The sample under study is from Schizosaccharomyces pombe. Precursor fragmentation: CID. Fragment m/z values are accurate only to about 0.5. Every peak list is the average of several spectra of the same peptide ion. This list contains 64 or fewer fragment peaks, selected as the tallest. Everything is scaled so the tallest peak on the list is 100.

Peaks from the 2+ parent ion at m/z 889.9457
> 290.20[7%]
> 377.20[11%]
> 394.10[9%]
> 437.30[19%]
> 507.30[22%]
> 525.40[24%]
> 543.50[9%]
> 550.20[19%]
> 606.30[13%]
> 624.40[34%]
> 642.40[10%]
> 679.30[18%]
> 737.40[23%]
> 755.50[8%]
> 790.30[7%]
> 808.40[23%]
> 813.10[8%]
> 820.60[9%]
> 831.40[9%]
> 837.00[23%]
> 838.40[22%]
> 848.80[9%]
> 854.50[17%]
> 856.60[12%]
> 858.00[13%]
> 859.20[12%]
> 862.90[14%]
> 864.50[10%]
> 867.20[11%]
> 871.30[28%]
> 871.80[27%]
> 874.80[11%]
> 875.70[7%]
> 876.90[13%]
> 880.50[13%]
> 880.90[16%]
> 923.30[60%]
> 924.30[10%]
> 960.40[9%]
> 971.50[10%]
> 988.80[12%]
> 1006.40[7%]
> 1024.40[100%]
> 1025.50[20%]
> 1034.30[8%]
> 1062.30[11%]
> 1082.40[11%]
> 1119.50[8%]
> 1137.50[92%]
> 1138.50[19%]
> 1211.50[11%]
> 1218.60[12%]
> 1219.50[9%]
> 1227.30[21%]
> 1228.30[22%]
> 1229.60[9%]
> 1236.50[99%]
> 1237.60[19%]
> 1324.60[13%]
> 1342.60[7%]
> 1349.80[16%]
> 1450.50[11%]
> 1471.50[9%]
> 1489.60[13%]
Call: SLGATIVITDEELM[Oxidation]DR
Match probability: 99%
Modified residues: oxidation on M14 | Theoretical neutral mass: 1777.8768 Da | Share of listed intensity explained: 67% | Cleavages seen: 11 of 15 | From protein: Enoyl-[acyl-carrier-protein] reductase, mitochondrial (etr1, Q10488) | Location: 220-235 | Stretches of unproven order: S1-A4, D15-R16
Fragment annotation: 290.20: y2, 437.30: y3, 525.40: b6-H2O, 543.50: b6, 550.20: y4, 624.40: b7-H2O, 642.40: b7, 679.30: y5, 737.40: b8-H2O, 755.50: b8, 790.30: y6-H2O, 808.40: y6, 838.40: b9-H2O, 856.60: b9, 880.90: p-H2O++, 923.30: y7, 924.30: y7 isotope, 971.50: b10, 1006.40: y8-H2O, 1024.40: y8, 1025.50: y8 isotope, 1119.50: y9-H2O, 1137.50: y9, 1138.50: y9 isotope, 1211.50: b12-H2O, 1218.60: y10-H2O, 1219.50: y10-H2O isotope, 1229.60: b12, 1236.50: y10, 1237.60: y10 isotope, 1324.60: b13-H2O, 1342.60: b13, 1349.80: y11, 1450.50: y12, 1489.60: b14